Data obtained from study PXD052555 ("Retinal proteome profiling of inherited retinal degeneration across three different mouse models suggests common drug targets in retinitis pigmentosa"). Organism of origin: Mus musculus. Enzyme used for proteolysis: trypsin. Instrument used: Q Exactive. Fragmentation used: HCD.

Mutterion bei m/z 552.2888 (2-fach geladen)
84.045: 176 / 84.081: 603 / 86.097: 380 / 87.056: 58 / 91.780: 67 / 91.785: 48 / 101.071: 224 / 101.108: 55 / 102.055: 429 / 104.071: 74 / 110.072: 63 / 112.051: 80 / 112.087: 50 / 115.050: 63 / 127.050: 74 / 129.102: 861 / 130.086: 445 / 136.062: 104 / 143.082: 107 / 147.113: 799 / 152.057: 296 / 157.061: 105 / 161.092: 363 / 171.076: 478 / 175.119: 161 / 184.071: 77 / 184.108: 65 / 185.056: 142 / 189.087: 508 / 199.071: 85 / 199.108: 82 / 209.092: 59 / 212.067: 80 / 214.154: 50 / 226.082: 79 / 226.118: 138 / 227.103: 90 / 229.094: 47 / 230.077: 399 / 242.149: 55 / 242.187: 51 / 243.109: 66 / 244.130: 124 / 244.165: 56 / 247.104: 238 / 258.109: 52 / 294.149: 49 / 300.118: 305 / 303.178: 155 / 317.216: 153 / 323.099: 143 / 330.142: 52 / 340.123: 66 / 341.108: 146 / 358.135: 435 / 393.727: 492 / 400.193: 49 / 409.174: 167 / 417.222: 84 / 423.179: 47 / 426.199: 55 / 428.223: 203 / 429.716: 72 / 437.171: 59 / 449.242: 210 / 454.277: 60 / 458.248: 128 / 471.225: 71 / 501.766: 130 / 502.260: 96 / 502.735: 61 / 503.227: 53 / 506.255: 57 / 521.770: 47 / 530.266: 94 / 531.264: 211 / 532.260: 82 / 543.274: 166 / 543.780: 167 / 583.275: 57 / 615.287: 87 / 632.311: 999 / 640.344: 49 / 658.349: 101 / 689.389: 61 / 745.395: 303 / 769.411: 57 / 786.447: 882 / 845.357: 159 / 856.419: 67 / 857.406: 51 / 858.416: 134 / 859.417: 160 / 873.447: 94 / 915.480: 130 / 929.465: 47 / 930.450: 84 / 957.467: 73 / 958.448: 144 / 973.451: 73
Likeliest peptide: TSEPSREGLK
Confidence in the match: high
Modifications: none
Formula: C45H78N14O18
Explained intensity: 48%
From protein: Soluble lamin-associated protein of 75 kDa (Fam169a, Q5XG69)
Protein's organism: Mus musculus
Order not fixed by the main ion series: S5-E7, G8-L9
Fragment matches:
- 84.045: E-H2O immonium
- 84.081: K-NH3 immonium
- 86.097: L/I immonium
- 101.108: K immonium
- 102.055: E immonium
- 112.087: R-NH3 immonium
- 129.102: y1-H2O
- 130.086: y1-NH3
- 147.113: y1
- 161.092: a2
- 171.076: b2-H2O
- 189.087: b2
- 242.187: y2-H2O
- 300.118: b3-H2O
- 317.216: y3
- 393.727: y7²⁺
- 449.242: y8-H2O²⁺
- 458.248: y8²⁺
- 501.766: y9²⁺
- 543.780: p-NH3²⁺
- 640.344: int PSREGL
- 689.389: y6
- 769.411: y7-NH3
- 786.447: y7
- 915.480: y8
- 929.465: a9
- 957.467: b9